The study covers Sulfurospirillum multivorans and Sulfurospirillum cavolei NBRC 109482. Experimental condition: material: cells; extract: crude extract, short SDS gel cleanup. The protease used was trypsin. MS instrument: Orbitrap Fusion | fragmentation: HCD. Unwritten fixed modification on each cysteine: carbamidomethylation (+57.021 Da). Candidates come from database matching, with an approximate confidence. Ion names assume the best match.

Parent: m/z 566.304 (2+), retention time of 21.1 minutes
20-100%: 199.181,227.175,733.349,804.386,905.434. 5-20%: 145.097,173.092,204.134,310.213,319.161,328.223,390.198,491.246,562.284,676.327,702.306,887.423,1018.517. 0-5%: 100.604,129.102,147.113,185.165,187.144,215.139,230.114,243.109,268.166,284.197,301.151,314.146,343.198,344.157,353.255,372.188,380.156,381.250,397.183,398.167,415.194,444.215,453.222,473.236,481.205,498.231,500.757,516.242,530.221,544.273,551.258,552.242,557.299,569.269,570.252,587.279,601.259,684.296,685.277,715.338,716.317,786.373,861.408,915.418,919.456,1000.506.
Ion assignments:
ion	m/z
y1	147.113
y2	204.134
y3	319.161
y4	390.198
y5	491.246
y6	562.284
y7	676.327
y8	733.349
y9	804.386
y10	905.434
y10++	453.222
y11	1018.517
b2	227.175
b3	328.223
y1-H2O	129.102
y3-H2O	301.151
y4-H2O	372.188
y5-H2O	473.236
y6-H2O	544.273
y8-H2O	715.338
y8-NH3	716.317
y9-H2O	786.373
y10-H2O	887.423
y10-H2O++	444.215
y11-H2O	1000.506
y11-H2O++	500.757
b3-H2O	310.213
b4-H2O	381.250
a2	199.181
precursor-H2O++	557.299
int TA-CO	145.097
int TA	173.092
int IT-CO	187.144
int IT	215.139
int TAG	230.114
int AGN	243.109
int AGNA	314.146
int ITAG	343.198
int TAGN	344.157
Potential peptides:
- IITAGNATAN(deam)GK (confidence 99%)
Molecular formula: C47H82N14O18
Monoisotopic mass: 1130.5932 Da
Intensity explained: 88%
Backbone bonds with an ion: 11 of 11
Protein match: Beta sliding clamp (dnaN, A0AA86AKS2)
Protein positions: 62-73